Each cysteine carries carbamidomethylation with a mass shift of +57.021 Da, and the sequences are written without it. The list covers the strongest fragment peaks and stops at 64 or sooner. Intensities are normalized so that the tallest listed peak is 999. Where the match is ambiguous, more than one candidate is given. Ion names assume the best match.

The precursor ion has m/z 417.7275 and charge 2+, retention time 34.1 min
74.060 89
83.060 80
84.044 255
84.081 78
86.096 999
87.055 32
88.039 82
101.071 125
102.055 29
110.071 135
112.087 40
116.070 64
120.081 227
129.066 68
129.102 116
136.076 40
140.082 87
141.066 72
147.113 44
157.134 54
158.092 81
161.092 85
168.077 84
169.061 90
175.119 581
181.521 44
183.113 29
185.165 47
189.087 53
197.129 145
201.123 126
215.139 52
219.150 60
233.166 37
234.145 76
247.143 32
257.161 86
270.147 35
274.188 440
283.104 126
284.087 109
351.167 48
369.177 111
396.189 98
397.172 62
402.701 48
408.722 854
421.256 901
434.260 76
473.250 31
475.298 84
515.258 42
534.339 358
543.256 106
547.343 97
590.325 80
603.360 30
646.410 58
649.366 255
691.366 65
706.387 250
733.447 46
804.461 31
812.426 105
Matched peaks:
* 175.119 = y1 +R
* 274.188 = y2 +V
* 421.256 = y3 +F
* 534.339 = y4 +L
* 649.366 = y5 +D
* 706.387 = y6 +G
* 257.161 = y2-17
* 168.077 = b2-18
* 169.061 = b2-17
* 283.104 = b3-18
* 284.087 = b3-17
* 396.189 = b4-18
* 397.172 = b4-17
* 543.256 = b5-18
* 101.071 = a1
* 158.092 = a2
* 408.722 = precursor-18^2+
* 219.150 = int. FV-28
* 247.143 = int. FV
* 84.044 = imm Q-17
* 86.096 = imm L/I
* 88.039 = imm D
* 112.087 = imm R-17
* 120.081 = imm F
Candidate peptides:
1. QGDLFVR - 99%
Modified residues: none
Formula: C37H59N11O11
Theoretical neutral mass: 833.4396 Da
Precursor mass error: +1.1 ppm
Cleavages seen: 6 of 6
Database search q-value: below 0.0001
Protein: SWI2/SNF2 ISWI-like (AT hook) (TGRH88_078180, A0A7J6K661)
Protein's organism: Toxoplasma gondii
Stretches of unproven order: none
Probably co-isolated: TSVLSLSK, 2+, precursor 417.75. Ions: y1 147.113, b2 189.087, y2 234.145, y4 434.260, y5 547.343, y6 646.410, y7 733.447

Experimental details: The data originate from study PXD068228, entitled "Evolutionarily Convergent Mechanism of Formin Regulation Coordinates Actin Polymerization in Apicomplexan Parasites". This one is from Toxoplasma gondii ME49. Experimental condition: strain: ME49; extract: in-gel tryptic digest. The digest was prepared with trypsin. Acquisition was done on Orbitrap Eclipse.